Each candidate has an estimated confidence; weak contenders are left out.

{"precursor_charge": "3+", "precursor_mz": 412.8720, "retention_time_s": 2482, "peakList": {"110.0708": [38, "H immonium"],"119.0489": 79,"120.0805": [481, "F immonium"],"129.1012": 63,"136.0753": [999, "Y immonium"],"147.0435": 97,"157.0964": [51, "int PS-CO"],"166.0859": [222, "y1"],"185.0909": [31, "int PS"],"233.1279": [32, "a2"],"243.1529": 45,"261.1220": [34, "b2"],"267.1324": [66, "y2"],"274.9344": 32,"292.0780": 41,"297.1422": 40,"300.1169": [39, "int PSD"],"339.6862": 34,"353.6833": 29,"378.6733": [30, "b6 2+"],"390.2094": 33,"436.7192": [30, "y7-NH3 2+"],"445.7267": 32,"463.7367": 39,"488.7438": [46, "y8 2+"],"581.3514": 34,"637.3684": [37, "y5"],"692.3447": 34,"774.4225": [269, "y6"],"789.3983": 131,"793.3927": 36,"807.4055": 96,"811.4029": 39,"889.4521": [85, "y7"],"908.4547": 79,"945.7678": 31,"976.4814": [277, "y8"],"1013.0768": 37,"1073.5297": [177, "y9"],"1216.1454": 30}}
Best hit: YPSDHRITTF
Est. probability: 0.99
Molecular formula: C56H81N15O17
Error: +0.6 ppm
Cleavages seen: 8 of 9
Precursor neutral mass: 1235.594 Da
Residues whose order the peaks leave open: I7-T8

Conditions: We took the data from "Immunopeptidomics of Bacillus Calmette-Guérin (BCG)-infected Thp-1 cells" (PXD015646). Sample details: organism: Homo sapiens infected with Mycobacterium bovis BCG; strain: THP-1; material: macrophage-like cells (PMA-differentiated); treatment: infection with BCG-GFP; extract: HLA class I-bound peptides (W6/32 immunoprecipitation); fraction: pooled odd HPLC fractions. Enzyme: none (no digestion step). Measured on Orbitrap Fusion Lumos.